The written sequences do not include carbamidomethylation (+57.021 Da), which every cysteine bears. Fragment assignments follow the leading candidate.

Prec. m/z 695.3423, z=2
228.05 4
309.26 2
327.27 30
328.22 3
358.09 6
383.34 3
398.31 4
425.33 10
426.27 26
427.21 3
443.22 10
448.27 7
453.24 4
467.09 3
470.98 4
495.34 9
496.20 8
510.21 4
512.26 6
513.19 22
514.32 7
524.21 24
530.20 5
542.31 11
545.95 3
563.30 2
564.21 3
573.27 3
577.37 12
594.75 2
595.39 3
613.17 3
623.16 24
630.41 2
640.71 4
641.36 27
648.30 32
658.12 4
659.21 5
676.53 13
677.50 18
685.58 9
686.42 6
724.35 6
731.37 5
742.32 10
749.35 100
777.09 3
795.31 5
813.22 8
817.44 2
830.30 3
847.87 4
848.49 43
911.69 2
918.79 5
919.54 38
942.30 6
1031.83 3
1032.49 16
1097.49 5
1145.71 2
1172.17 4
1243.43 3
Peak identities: 448.27 [y4]; 577.37 [y5]; 648.30 [y6]; 749.35 [y7]; 848.49 [y8]; 919.54 [y9]; 1032.49 [y10]; 1145.71 [y11]; 358.09 [b3]; 542.31 [b5]; 641.36 [b6]; 742.32 [b7]; 942.30 [b9]; 630.41 [y6-H2O]; 731.37 [y7-H2O]; 453.24 [b4-H2O]; 524.21 [b5-H2O]; 724.35 [b7-H2O]; 795.31 [b8-H2O]; 443.22 [a4]
Candidate: EDILAVTAEDDAK, almost certain
Formula: C58H96N14O25 | Monoisotopic mass: 1388.6671 Da | Intensity explained: 55% | Cleavages seen: 8 of 12 | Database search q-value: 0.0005 | Protein match: Small ribosomal subunit protein uS3 (rpsC, A0A1F2PKD2) | Protein's organism: Acetobacterium wieringae

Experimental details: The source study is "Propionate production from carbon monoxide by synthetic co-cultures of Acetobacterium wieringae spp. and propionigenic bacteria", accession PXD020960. The study covers Acetobacterium wieringae and Anaerotignum neopropionicum DSM 3847. Sample conditions: strain: Acetobacterium wieringae strain JM + Anaerotignum neopropionicum DSM 3847; material: cell pellet; treatment: carbon monoxide with 20 mM acetate; medium: basal medium with 1 mM formate, 0.1 g/L yeast extract, 20 mM acetate, CO/N2/CO2 (50:30:20) headspace; time: day 15; extract: SDS lysate, in-gel trypsin digest; fraction: gel slice 3. Cleavage enzyme: trypsin. These are CID spectra acquired on LTQ Orbitrap. Fragment masses are of low resolution, good to about 0.5 m/z.